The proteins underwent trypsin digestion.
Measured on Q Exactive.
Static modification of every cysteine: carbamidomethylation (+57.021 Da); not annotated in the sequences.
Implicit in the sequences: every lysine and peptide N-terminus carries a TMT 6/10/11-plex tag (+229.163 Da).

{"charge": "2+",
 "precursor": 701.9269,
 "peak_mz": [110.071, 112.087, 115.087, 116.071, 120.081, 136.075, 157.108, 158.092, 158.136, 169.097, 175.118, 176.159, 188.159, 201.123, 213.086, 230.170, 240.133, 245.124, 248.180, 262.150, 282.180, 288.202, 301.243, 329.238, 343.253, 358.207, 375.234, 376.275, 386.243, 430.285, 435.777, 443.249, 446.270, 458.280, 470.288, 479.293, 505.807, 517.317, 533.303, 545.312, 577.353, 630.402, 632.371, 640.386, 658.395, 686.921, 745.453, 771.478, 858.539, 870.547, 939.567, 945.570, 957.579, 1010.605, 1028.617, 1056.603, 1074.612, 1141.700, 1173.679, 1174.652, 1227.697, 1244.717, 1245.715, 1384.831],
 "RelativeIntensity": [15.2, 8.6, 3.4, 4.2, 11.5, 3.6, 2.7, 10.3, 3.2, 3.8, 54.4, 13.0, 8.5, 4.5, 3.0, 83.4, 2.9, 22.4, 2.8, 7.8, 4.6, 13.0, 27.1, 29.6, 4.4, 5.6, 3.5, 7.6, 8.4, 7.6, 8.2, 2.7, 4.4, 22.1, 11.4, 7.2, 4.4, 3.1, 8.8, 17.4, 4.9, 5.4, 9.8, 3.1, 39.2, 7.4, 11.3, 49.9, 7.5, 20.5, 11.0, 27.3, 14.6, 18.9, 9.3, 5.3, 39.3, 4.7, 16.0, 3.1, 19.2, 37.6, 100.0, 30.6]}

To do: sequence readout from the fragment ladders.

Precursor m/z 701.9269 at 2+ works out to 1401.839 Da neutral mass.

Beginning at water plus a proton (19.018), read the y ions from the C-terminus:
y1 175.118: +156.100 = R
y2 262.150: +87.032 = S
y3 375.234: +113.084 = L/I
y4 446.270: +71.036 = A
y5 533.303: +87.033 = S
y6 632.371: +99.068 = V
y7 745.453: +113.082 = L/I
y8 858.539: +113.086 = L/I
y9 945.570: +87.031 = S
y10 1074.612: +129.042 = E
What remains between the final y ion and the whole peptide (MH+)? 328.23 = V with the terminal +229.16

From the N-terminus, the b series, with one proton (1.007) as its origin:
b1 329.238: +328.231 = V with the terminal +229.16
b2 458.280: +129.042 = E
b3 545.312: +87.032 = S
b4 658.395: +113.083 = L/I
b5 771.478: +113.083 = L/I
b6 870.547: +99.069 = V
b7 957.579: +87.032 = S
b8 1028.617: +71.038 = A
b9 1141.700: +113.083 = L/I
MH+ minus water minus the last b ion: 243.14 = perhaps R + S (order unknown)

Assigned peptide VESLLVSAISR, theoretical mass 1401.839 Da. The steps do not tell L from I, so the letters chosen there are not shown by the ladders.

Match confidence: almost certain
Labelled peaks: 112.087 [imm R-NH3], 157.108 [y1-H2O], 158.092 [y1-NH3], 175.118 [y1], 201.123 [internal SL], 230.170 [whole tag], 245.124 [y2-NH3], 262.150 [y2], 301.243 [a1], 329.238 [b1], 358.207 [y3-NH3], 375.234 [y3], 430.285 [a2], 443.249 [internal ESLL], 446.270 [y4], 458.280 [b2], 517.317 [a3], 533.303 [y5], 545.312 [b3], 630.402 [a4], 632.371 [y6], 640.386 [b4-H2O], 658.395 [b4], 745.453 [y7], 771.478 [b5], 858.539 [y8], 870.547 [b6], 939.567 [b7-H2O], 945.570 [y9], 957.579 [b7], 1010.605 [b8-H2O], 1028.617 [b8], 1056.603 [y10-H2O], 1074.612 [y10], 1141.700 [b9]